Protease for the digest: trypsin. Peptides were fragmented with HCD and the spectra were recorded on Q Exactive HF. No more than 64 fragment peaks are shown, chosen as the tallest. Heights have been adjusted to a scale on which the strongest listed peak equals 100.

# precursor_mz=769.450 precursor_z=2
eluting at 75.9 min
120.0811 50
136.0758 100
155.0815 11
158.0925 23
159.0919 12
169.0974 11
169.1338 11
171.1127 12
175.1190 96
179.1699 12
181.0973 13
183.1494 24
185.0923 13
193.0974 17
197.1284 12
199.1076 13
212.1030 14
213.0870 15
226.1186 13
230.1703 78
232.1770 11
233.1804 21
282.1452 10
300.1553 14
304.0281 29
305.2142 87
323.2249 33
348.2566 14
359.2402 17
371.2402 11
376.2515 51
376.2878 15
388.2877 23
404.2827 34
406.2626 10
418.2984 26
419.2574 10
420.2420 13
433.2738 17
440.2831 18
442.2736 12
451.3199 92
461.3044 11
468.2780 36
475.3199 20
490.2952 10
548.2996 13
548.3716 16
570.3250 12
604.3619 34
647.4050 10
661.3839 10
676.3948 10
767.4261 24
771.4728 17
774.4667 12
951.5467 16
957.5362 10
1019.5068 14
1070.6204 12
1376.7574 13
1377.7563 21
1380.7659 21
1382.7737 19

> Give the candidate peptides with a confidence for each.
{"[TMTpro]-YIGEIAPTTLR": "confident, 99%"}

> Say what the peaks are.
175.12 y1 +R | 490.30 y4 +TTL | 771.47 y7 +IAP | 957.54 y9 +GE | 1070.62 y10 +I | 468.28 b1 +[TMTpro]-Y | 767.43 b4 +IGE | 951.55 b6 +IA | 158.09 y1-NH3 | 371.24 y3-H2O | 570.33 y5-NH3 | 440.28 a1 | 282.15 int IGE-H2O | 300.16 int IGE | 136.08 imm(Y) | 305.21 whole tag